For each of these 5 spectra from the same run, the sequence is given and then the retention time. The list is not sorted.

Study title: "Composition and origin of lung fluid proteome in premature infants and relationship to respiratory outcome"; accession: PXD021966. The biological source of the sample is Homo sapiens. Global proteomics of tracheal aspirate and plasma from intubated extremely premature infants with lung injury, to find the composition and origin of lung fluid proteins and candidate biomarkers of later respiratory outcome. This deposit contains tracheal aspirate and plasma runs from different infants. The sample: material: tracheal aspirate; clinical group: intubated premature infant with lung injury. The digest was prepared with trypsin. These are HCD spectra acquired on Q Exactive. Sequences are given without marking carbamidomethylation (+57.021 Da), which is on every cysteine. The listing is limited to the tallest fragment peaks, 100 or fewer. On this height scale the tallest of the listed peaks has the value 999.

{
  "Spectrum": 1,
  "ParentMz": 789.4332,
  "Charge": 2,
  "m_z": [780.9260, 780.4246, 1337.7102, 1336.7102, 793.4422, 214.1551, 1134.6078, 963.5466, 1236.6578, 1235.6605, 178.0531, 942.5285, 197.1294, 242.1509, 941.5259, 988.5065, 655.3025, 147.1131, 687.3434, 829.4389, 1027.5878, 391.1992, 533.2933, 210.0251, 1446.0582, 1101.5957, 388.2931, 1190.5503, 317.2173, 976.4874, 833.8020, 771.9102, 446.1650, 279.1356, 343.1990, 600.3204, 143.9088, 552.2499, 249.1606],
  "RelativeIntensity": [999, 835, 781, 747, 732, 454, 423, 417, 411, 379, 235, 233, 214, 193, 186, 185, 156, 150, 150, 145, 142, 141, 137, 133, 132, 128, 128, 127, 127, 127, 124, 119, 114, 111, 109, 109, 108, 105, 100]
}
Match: QLTTGNGLFLSEGLK
Reliability: confident
Other contenders: none in contention
Fragment assignments:
y1 +K	147.1131
y3 +GL	317.2173
y5 +SE	533.2933
y7 +FL	793.4422
y9 +GL	963.5466
y11 +GN	1134.6078
y12 +T	1235.6605
y13 +T	1336.7102
b2 +QL	242.1509
b3 +T	343.1990
b7-NH3	655.3025
a2	214.1551
precursor-H2O^2	780.4246
precursor-NH3^2	780.9260
y12 M+1	1236.6578
y13 M+1	1337.7102
RT: 70.0 min

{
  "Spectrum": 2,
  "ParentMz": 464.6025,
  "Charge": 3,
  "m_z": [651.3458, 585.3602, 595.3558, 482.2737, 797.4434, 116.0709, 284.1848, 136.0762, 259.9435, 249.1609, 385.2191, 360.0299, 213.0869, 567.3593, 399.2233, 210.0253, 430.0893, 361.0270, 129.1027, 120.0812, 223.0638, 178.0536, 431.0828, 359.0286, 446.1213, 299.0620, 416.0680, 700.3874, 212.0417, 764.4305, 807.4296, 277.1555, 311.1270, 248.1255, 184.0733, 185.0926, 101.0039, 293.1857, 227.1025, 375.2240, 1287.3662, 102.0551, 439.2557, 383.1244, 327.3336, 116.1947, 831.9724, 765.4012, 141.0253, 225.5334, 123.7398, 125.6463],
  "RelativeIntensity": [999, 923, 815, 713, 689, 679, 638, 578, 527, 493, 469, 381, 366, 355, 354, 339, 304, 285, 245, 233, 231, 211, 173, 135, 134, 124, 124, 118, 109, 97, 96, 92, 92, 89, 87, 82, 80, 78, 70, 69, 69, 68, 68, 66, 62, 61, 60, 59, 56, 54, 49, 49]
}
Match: LRDPLPDPLLDK
Reliability: confident
Other contenders: none in contention
Fragment assignments:
y3 +LDK	375.2240
y5 +PL	585.3602
y5^2	293.1857
y6 +D	700.3874
y7 +P	797.4434
y7^2	399.2233
b3 +LRD	385.2191
b4 +P	482.2737
b5 +L	595.3558
b7 +PD	807.4296
y1-H2O	129.1027
a5	567.3593
internal DPLL	439.2557
RT: 64.1 min

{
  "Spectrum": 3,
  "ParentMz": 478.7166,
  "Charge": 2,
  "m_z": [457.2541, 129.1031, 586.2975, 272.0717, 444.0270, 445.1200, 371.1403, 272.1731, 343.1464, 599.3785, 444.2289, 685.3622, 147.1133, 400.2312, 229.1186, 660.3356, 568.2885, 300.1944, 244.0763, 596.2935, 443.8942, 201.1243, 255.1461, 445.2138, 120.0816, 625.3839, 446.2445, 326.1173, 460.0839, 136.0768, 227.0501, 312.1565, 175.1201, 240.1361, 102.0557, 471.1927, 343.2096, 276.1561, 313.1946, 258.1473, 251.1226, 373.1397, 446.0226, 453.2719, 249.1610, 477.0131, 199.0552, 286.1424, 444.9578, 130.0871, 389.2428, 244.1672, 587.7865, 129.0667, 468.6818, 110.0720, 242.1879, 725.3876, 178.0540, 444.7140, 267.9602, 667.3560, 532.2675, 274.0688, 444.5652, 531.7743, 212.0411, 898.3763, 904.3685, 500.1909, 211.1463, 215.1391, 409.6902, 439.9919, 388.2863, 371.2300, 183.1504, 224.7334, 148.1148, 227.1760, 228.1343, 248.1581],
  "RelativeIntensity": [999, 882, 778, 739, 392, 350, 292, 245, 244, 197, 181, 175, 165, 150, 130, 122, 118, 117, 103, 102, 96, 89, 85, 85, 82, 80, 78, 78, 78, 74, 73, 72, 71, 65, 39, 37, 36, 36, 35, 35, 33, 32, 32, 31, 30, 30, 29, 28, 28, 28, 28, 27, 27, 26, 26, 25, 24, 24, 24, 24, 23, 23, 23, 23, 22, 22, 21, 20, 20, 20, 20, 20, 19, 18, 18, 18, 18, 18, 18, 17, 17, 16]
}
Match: CQ[Ammonia-loss]VEGGAPR
Reliability: probable
Other contenders: none in contention
Fragment assignments:
y1 +R	175.1201
y2 +P	272.1731
y3 +A	343.2096
y4 +G	400.2312
y5 +G	457.2541
y6 +E	586.2975
y7 +V	685.3622
b2 +CQ[Ammonia-loss]	272.0717
b3 +V	371.1403
y2-NH3	255.1461
y6-H2O	568.2885
y7-H2O	667.3560
a2	244.0763
a3	343.1464
internal GA	129.0667
internal VE-CO	201.1243
internal VE	229.1186
internal VEG	286.1424
imm E	102.0557
RT: 39.2 min

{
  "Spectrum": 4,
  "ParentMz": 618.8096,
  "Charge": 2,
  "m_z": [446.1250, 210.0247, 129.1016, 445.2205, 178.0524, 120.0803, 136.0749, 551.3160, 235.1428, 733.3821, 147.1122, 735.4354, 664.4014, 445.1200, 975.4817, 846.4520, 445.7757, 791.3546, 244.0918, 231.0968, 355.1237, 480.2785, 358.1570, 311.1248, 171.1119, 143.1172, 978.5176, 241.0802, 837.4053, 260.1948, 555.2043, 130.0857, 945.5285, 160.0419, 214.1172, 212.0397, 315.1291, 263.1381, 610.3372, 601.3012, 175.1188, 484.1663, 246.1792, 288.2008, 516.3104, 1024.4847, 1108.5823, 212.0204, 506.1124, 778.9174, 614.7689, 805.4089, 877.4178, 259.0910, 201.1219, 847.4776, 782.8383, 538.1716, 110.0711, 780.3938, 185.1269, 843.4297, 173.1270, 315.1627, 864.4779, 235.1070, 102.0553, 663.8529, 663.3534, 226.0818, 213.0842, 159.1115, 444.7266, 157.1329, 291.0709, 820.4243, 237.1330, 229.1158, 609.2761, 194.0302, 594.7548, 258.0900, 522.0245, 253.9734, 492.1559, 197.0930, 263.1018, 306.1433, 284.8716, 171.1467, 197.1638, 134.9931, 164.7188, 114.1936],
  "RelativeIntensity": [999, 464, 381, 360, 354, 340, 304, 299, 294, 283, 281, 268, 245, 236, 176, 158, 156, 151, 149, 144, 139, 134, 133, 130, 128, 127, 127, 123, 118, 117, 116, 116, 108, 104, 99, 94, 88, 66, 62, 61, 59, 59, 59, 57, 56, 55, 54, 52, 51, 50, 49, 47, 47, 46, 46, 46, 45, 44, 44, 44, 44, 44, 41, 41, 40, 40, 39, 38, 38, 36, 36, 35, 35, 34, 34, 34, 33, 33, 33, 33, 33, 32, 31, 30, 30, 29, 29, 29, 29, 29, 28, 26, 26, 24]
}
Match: EENEAIASFVK
Reliability: confident
Other contenders: none in contention
Fragment assignments:
y1 +K	147.1122
y2 +V	246.1792
y4 +SF	480.2785
y5 +A	551.3160
y6 +I	664.4014
y7 +A	735.4354
y8 +E	864.4779
y9 +N	978.5176
b2 +EE	259.0910
y1-H2O	129.1016
y1-NH3	130.0857
b2-H2O	241.0802
b3-H2O	355.1237
b4-H2O	484.1663
b5-H2O	555.2043
a1	102.0553
a2	231.0968
internal ASF	306.1433
internal NEA	315.1291
imm F	120.0803
RT: 57.5 min

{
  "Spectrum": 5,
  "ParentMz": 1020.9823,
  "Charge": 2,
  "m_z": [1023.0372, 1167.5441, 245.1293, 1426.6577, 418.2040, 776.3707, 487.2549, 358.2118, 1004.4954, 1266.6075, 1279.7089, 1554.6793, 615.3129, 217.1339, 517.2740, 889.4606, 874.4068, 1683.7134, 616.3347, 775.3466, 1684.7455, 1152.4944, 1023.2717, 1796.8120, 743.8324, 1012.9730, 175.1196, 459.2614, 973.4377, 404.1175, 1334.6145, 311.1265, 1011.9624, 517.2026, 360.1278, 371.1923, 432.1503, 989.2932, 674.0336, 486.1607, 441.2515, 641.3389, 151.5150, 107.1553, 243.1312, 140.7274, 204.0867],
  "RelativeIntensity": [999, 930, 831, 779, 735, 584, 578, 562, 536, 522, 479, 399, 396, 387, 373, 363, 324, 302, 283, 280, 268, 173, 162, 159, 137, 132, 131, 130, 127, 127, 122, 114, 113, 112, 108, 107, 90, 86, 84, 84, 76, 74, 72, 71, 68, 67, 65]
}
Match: PFLEQCVYDLCVVGGER
Reliability: confident
Other contenders: none in contention
Fragment assignments:
y1 +R	175.1196
y4 +GGE	418.2040
y5 +V	517.2740
y6 +V	616.3347
y7 +C	776.3707
y8 +L	889.4606
y9 +D	1004.4954
y10 +Y	1167.5441
y11 +V	1266.6075
y12 +C	1426.6577
y13 +Q	1554.6793
y14 +E	1683.7134
y15 +L	1796.8120
b2 +PF	245.1293
b3 +L	358.2118
b4 +E	487.2549
b5 +Q	615.3129
b6 +C	775.3466
b7 +V	874.4068
b9 +YD	1152.4944
a2	217.1339
a4	459.2614
precursor-H2O^2	1011.9624
internal LE	243.1312
internal LEQ	371.1923
RT: 80.7 min